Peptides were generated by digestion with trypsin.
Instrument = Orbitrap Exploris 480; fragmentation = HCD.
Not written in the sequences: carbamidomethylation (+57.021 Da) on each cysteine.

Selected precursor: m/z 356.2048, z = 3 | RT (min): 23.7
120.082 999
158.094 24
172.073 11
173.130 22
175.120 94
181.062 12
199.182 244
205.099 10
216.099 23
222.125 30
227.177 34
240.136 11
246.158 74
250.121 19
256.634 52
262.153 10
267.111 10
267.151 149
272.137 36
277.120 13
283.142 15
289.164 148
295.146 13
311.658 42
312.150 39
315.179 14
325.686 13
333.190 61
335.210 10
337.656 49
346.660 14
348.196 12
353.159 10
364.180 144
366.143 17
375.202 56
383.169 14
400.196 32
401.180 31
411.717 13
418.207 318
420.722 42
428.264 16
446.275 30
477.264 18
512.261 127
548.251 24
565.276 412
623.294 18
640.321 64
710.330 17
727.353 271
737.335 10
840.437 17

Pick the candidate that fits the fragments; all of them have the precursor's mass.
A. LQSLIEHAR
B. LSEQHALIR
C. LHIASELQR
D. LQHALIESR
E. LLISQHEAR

E, i.e. LLISQHEAR.

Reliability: 99%
Fragment annotation: y1 (175.12), y2 (246.16), y3 (375.20), y4 (512.26), y4^2 (256.63), y5 (640.32), y6 (727.35), y6^2 (364.18), y7 (840.44), y7^2 (420.72), y8^2 (477.26), b2 (227.18), y1-17 (158.09), y5-17 (623.29), y5-18^2 (311.66), y5-17^2 (312.15), y6-17 (710.33), y7-18^2 (411.72), a2 (199.18), int SQH (353.16)